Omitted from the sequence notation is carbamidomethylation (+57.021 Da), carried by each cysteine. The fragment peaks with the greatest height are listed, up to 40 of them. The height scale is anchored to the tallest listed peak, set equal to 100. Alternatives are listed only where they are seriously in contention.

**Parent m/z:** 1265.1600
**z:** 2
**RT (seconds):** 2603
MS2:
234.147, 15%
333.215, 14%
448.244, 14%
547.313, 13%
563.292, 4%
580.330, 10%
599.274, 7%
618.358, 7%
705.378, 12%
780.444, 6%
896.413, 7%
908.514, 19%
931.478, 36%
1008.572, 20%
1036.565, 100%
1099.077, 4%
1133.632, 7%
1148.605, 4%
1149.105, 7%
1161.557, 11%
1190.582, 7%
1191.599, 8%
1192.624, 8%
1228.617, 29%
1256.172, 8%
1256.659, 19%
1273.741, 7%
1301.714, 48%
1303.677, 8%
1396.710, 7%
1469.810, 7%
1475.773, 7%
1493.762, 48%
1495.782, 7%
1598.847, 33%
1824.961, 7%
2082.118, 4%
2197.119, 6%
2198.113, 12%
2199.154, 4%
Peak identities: y2 234.15, y3 333.22, y4 448.24, y5 547.31, y6 618.36, y7 705.38, y9 931.48, y12 1228.62, y14 1396.71, y15 1493.76, b4 580.33, b6 780.44, b7 908.51, b8 1036.57, b9 1133.63, b11 1301.71, b13 1469.81, b14 1598.85, b16 1824.96, b20 2197.12, b20++ 1099.08, b21++ 1148.61, y15-H2O 1475.77, a8 1008.57, precursor-H2O++ 1256.17, precursor-NH3++ 1256.66, int(PESAVD) 599.27, b21++ iso1 1149.11, b20 iso1 2198.11
Leading candidate: RYFISLQQPPAPAEPESAVDVSK [99%]
Modified residues: none
Theoretical neutral mass: 2528.2911 Da
Mass error: +5.7 ppm
Precursor neutral mass: 2528.305 Da
Residues whose order the peaks leave open: R1-I4, S5-L6, P10-A11, P12-A13, P15-E16, S22-K23

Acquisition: Sample species: Homo sapiens. Frag. method: HCD.